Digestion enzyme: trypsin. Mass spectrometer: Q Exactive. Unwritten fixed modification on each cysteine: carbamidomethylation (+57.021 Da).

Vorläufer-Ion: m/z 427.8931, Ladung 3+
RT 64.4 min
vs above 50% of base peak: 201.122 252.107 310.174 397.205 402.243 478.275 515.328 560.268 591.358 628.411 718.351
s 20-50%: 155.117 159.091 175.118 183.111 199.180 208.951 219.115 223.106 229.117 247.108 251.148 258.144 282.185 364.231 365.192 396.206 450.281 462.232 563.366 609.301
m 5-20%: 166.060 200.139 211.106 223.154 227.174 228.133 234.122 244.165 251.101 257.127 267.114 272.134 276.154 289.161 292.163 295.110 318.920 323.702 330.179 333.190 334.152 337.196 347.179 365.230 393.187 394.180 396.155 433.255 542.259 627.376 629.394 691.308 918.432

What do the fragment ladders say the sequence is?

Taking the precursor at m/z 427.8931 with its charge of 3+, we get a neutral mass of 1280.657 Da.

y-ion ladder, read starting at the C-terminus, from H2O plus a proton (19.018):
y2 310.174: +291.156 = a gap (could be K + Y, in either order)
y3 397.205: +87.031 = S
y4 560.268: +163.063 = Y
y5 691.308: +131.040 = M
y7 918.432: +227.124 = a gap (could be A + R, or L/I + N, or Q + V, in either order)
Remaining mass between the last y ion and MH+: 363.23 = a gap of unknown composition

Reading from the N-terminal end, the b series starts at a proton (1.007):
b2 227.174: +226.167 = tentatively L/I + L/I
b3 364.231: +137.057 = H
b4 478.275: +114.044 = N
b5 591.358: +113.083 = L/I

These singly charged ions give only part of the sequence: [226.167 Da]HNLMYS[291.156 Da]. Leu and Ile weigh the same, so both are written L.

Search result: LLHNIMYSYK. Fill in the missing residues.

The gap of 226.167 is LL, calculated 226.168.
The gap of 291.156 is YK, calculated 291.158.
Peptide mass: 1280.659 Da (calculated).

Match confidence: 99%
Assignments:
a2 199.180
b2 227.174
y2-18 292.163
y2 310.174
b3 364.231
internal LHN 365.192
y3 397.205
a4 450.281
b4 478.275
y4-18 542.259
y4 560.268
a5 563.366
b5 591.358
y5 691.308
y7 918.432